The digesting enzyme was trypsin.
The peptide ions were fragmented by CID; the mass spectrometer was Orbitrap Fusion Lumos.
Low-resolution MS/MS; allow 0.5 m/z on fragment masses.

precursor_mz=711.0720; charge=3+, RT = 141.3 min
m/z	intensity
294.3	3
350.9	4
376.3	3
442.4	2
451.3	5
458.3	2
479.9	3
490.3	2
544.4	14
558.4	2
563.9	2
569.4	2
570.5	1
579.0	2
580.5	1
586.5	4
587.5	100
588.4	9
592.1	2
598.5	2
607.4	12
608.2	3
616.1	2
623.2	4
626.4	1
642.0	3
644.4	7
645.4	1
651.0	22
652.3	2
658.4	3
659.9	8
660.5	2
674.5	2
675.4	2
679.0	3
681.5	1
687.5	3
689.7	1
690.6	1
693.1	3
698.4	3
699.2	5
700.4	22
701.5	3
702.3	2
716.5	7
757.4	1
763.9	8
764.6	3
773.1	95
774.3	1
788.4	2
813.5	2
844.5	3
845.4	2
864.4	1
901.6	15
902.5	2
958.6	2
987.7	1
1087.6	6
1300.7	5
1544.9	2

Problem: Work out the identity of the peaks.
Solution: y3++ at 294.3, y4++ at 350.9, y1+ at 376.3, y2+ at 490.3, b8++ at 544.4, y3+ at 587.5, y3+ isotope at 588.4, y10++ at 616.1, b11-H2O++ at 651.0, b11++ at 659.9, b4+ at 687.5, y4+ at 700.4, y4+ isotope at 701.5, b12++ at 716.5, b13-H2O++ at 763.9, b13++ at 773.1, b5+ at 788.4, y5+ at 813.5, b6+ at 901.6, b6+ isotope at 902.5, b8+ at 1087.6, b11-H2O+ at 1300.7, b13+ at 1544.9

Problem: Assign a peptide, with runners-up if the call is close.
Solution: [TMT6plex]-SIQETLGESGSLLPNK[TMT6plex]
Conf.: 99%
Next best: none found